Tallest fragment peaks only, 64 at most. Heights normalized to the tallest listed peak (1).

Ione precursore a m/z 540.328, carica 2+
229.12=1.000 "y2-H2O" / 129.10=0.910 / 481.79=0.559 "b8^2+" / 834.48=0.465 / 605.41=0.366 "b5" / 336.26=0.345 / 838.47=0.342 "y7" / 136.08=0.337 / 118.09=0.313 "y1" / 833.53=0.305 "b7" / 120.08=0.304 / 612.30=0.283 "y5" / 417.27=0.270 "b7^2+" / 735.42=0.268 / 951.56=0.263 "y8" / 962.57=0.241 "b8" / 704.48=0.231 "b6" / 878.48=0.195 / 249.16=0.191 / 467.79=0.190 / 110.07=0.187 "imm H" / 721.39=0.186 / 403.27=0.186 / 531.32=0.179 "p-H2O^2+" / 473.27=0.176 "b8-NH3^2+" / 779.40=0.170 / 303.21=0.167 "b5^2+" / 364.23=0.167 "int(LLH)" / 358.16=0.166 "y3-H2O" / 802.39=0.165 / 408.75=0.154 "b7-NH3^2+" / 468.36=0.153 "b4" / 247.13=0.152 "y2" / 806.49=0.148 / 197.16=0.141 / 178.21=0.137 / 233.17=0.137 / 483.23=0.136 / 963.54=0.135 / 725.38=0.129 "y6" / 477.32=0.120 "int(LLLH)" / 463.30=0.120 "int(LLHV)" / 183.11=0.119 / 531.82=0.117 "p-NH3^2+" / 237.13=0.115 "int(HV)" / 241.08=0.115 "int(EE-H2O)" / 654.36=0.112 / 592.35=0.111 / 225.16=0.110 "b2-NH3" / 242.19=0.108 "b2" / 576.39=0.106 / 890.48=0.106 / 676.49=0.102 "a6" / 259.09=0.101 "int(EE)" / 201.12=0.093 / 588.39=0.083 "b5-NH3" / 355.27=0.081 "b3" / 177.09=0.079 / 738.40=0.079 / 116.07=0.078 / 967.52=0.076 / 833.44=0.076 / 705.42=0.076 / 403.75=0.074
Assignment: KLLLHVEEV
Match probability: 0.99
Mods: none
Explained intensity: 54%
Cleavages seen: 8 of 8
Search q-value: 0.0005
Protein's organism: Homo sapiens
Measured neutral mass: 1078.641 Da

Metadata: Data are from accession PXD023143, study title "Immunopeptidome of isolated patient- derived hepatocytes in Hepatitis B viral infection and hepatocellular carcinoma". Source species: Homo sapiens. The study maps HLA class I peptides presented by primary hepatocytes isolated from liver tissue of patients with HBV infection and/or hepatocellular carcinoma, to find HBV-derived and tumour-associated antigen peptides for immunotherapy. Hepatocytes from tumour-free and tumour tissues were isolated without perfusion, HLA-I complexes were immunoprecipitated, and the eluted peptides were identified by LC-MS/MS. Experimental condition: extract: HLA-I bound peptides (immunoprecipitation). No enzymatic digestion preceded the measurement of these peptides. Instrument and fragmentation method: Orbitrap Fusion Lumos, HCD.